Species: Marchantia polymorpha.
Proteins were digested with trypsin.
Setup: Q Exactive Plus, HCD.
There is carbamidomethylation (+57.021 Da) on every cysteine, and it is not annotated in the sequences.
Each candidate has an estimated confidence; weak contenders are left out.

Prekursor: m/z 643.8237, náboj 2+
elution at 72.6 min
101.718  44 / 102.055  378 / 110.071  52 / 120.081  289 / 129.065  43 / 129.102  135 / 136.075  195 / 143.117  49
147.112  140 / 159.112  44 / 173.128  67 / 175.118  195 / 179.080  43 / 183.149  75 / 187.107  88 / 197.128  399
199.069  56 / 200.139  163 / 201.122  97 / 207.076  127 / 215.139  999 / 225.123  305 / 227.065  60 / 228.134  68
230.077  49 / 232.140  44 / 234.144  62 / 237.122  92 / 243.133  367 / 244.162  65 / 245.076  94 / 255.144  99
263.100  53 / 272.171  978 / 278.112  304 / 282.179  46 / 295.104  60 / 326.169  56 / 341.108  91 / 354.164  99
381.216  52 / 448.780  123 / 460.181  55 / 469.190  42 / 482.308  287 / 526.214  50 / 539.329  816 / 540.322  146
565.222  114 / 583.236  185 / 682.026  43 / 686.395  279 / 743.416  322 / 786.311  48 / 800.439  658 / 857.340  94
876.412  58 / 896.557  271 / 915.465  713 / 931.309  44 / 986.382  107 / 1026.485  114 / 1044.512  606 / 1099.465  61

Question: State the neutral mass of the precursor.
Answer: Applying (m/z − 1.00728) × 2 yields 1285.633 Da.

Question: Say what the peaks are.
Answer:
- 175.118: y1
- 272.171: y2
- 482.308: y4
- 539.329: y5
- 686.395: y6
- 743.416: y7
- 800.439: y8
- 915.465: y9
- 1044.512: y10
- 243.133: b2
- 255.144: y2-NH3
- 225.123: b2-H2O
- 354.164: b3-H2O
- 469.190: b4-H2O
- 526.214: b5-H2O
- 583.236: b6-H2O
- 102.055: a1
- 215.139: a2
- 227.065: internal ED-H2O
- 230.077: internal DGG
- 245.076: internal ED
- 120.081: imm. F

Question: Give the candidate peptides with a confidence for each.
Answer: ELEDGGFGPIPR, probability 99%

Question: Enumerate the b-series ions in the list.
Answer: b2.

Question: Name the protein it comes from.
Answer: Delta(3)-Delta(2)-enoyl-CoA isomerase (AXG93_4295s1020, A0A176WAS4), residues 301 to 312; it is shared, with other genes numbering 1.